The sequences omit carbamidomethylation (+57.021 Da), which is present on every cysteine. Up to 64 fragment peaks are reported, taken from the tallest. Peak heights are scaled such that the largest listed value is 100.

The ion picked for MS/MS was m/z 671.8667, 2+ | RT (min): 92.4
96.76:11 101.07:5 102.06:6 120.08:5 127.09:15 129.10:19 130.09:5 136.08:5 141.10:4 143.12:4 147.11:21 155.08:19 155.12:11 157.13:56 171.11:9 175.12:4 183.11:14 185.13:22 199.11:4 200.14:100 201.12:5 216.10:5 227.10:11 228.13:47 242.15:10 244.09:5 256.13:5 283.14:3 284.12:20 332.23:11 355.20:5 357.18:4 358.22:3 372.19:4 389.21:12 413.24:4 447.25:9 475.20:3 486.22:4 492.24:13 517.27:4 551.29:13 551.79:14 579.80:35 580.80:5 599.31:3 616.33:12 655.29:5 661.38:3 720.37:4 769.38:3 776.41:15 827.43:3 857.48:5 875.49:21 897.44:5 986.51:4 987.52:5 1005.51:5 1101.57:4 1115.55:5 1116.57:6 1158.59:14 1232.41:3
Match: AIGPEVDTIN[Deamidated]GKK [0.99]
Mods: deamidation on N10; Formula: C58H99N15O21; Calculated mass: 1341.7140 Da; Error: +3.6 ppm; Cleavages seen: 8 of 12; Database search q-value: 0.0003
Fragment ions:
102.06 → immonium E
129.10 → y1-H2O
130.09 → y1-NH3
147.11 → y1
157.13 → a2
185.13 → b2
242.15 → b3
284.12 → int. GPE
332.23 → y3
447.25 → y4
551.29 → y10++
551.79 → y10++ isotope
579.80 → y11++
661.38 → y6
776.41 → y7
857.48 → y8-H2O
875.49 → y8
986.51 → y9-H2O
987.52 → y9-H2O isotope
1101.57 → y10
1158.59 → y11

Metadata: Sample from Trichoplax sp. H2. Sample details: material: whole animals. The protease used was trypsin. The spectra come from Q Exactive, and fragmentation was by HCD.